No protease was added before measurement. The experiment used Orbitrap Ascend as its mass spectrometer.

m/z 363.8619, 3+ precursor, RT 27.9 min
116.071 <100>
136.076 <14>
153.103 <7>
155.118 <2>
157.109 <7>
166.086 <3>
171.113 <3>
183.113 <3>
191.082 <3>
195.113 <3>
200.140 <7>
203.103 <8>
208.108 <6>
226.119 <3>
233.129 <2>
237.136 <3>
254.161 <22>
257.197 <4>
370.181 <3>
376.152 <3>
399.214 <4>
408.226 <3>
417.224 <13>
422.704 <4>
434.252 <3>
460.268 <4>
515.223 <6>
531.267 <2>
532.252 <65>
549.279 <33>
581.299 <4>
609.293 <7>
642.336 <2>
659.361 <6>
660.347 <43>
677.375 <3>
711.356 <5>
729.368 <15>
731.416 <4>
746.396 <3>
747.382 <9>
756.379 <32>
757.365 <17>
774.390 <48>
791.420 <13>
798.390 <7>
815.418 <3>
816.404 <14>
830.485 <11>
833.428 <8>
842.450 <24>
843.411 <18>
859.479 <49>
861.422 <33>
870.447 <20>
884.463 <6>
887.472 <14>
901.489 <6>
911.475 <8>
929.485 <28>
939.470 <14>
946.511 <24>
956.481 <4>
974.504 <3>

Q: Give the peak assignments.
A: 116.07 -> y1, 203.10 -> y2, 254.16 -> b2, 417.22 -> b3, 532.25 -> b4, 660.35 -> b5, 774.39 -> b6, 887.47 -> b7, 974.50 -> b8, 237.14 -> b2-NH3, 399.21 -> b3-H2O, 515.22 -> b4-NH3, 642.34 -> b5-H2O, 756.38 -> b6-H2O, 757.37 -> b6-NH3, 870.45 -> b7-NH3, 746.40 -> a6, 859.48 -> a7, 946.51 -> a8, 376.15 -> int. PYD, 136.08 -> immonium Y

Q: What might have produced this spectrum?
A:
#1 RPYDKNISP, 99%

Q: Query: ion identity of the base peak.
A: m/z: 116.071 | Ion: y1 | Description: the last residue (P), charge 1+